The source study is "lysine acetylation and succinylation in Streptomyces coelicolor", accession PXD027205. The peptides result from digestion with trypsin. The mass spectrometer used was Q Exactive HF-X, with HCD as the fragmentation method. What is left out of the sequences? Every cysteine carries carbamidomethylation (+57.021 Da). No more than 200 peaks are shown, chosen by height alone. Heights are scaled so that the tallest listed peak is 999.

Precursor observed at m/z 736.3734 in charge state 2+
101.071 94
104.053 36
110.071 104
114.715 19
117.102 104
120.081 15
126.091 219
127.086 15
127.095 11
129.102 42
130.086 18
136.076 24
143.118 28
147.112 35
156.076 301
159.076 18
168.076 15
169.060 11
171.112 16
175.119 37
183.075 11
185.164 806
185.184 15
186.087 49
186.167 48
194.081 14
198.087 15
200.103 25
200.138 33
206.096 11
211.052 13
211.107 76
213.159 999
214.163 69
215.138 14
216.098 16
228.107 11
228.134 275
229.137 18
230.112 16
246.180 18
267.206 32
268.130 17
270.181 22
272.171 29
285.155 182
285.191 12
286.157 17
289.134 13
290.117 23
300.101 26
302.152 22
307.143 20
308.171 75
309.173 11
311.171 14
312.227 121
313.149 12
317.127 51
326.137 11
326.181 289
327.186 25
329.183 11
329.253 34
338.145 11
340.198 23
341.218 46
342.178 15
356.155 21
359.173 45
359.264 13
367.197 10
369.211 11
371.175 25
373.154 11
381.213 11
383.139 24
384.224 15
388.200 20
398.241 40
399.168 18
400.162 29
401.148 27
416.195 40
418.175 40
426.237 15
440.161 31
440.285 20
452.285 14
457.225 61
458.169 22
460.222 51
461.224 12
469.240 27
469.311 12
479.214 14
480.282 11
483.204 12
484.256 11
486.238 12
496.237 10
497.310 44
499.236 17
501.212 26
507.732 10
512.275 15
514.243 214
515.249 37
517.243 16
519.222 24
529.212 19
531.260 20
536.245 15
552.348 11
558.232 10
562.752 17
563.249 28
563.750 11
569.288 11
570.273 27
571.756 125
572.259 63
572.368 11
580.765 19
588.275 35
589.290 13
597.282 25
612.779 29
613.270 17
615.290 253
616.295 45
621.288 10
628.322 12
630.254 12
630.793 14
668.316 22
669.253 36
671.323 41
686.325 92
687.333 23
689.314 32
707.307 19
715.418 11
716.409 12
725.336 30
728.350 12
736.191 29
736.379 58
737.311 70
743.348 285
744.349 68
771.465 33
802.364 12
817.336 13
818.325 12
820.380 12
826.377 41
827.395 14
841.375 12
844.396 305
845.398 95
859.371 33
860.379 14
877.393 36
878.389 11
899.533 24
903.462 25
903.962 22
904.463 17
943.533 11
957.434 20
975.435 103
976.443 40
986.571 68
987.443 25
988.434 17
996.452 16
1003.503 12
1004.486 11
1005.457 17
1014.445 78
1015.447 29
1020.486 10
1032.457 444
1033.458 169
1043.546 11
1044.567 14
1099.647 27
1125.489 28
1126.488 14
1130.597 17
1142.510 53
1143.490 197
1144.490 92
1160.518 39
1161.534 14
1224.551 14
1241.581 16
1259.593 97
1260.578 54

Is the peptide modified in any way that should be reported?
Yes, the following: acetylation on K13.

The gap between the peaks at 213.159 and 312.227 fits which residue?
Gap: 99.068 | Match: valine (V) | Residue mass: 99.068

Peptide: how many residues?
14 residues in total.

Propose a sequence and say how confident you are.
VIVQGMTGATGMK(ac)H
Posterior probability: 0.99

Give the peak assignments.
{"156.076": "y1", "326.181": "y2", "457.225": "y3", "514.243": "y4", "615.290": "y5", "686.325": "y6", "743.348": "y7", "844.396": "y8", "975.435": "y9", "1032.457": "y10", "1160.518": "y11", "580.765": "y11++", "1259.593": "y12", "213.159": "b2", "312.227": "b3", "440.285": "b4", "497.310": "b5", "308.171": "y2-H2O", "597.282": "y5-H2O", "668.316": "y6-H2O", "725.336": "y7-H2O", "957.434": "y9-H2O", "479.214": "y9-H2O++", "1014.445": "y10-H2O", "507.732": "y10-H2O++", "1142.510": "y11-H2O", "1143.490": "y11-NH3", "571.756": "y11-H2O++", "1241.581": "y12-H2O", "621.288": "y12-H2O++", "480.282": "b5-NH3", "185.164": "a2", "469.311": "a5", "159.076": "TG internal", "186.087": "QG internal", "200.138": "VQ-CO internal", "228.134": "VQ internal", "230.112": "TGA internal", "285.155": "VQG internal", "290.117": "GMT internal", "302.152": "MK(ac) internal", "317.127": "QGM internal", "341.218": "IVQ internal", "359.173": "GMK(ac) internal", "398.241": "IVQG internal", "416.195": "VQGM internal", "418.175": "QGMT internal", "460.222": "TGMK(ac) internal", "101.071": "imm Q", "104.053": "imm M", "110.071": "imm H", "126.091": "imm K(ac)-NH3", "143.118": "imm K(ac)", "127.095": "imm K(ac)-NH3 isotope", "186.167": "a2 isotope", "214.163": "b2 isotope", "229.137": "VQ internal isotope", "286.157": "VQG internal isotope", "309.173": "y2-H2O isotope", "327.186": "y2 isotope", "461.224": "TGMK(ac) internal isotope", "515.249": "y4 isotope", "572.259": "y11-H2O++ isotope", "616.295": "y5 isotope", "687.333": "y6 isotope", "744.349": "y7 isotope", "845.398": "y8 isotope", "976.443": "y9 isotope", "1015.447": "y10-H2O isotope", "1033.458": "y10 isotope", "1144.490": "y11-NH3 isotope"}

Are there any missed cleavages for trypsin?
None present.